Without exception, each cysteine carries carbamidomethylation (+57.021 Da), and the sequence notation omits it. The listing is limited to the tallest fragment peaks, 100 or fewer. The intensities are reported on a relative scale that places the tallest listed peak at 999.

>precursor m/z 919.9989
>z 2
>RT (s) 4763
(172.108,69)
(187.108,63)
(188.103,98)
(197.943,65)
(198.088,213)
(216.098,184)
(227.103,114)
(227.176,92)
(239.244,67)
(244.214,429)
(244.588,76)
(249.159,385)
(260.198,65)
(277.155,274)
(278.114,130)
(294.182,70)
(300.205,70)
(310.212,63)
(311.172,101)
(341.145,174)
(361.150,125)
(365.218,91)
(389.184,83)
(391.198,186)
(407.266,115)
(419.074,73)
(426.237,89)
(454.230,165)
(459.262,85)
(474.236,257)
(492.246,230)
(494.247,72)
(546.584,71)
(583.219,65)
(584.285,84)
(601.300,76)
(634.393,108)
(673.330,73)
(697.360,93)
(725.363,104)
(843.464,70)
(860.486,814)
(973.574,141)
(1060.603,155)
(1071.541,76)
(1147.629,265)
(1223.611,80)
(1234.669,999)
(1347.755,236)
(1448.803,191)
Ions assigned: y(2) +LK 260.198, y(3) +F 407.266, y(5) +NI 634.393, y(7) +PE 860.486, y(8) +L 973.574, y(9) +S 1060.603, y(10) +S 1147.629, y(11) +S 1234.669, y(12) +I 1347.755, y(13) +T 1448.803, b(2) +LY 277.155, b(3) +N 391.198, b(4) +T 492.246, y(7)-NH3 843.464, b(4)-H2O 474.236, a(2) 249.159, int NT-CO 188.103, int NT-H2O 198.088, int NT 216.098, int PE 227.103, int YN 278.114, int PEN 341.145, int LPEN 454.230, int PENIF 601.300
Candidate: LYNTISSSLPENIFLK - very strong
Molecular formula: C85H135N19O26
Matched intensity: 70%
Bonds covered: 11 of 15
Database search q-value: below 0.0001
Protein match: THO complex subunitTHOC2 C-terminal domain-containing protein (EHI_185590, C4M8D0)
Location: 773-788
Measured neutral mass: 1837.983 Da
Stretches of unproven order: L1-Y2, P10-E11, N12-I13, L15-K16

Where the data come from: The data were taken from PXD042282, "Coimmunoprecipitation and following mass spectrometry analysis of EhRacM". The sample was obtained from Entamoeba histolytica HM-1:IMSS. Experimental condition: strain: HM-1:IMSS; material: trophozoites; genotype: HA-EhRacM overexpression; treatment: DSP crosslinking; medium: BIS medium; extract: anti-HA co-immunoprecipitation eluate. Protease used: trypsin. The spectra were recorded on Orbitrap Fusion Lumos.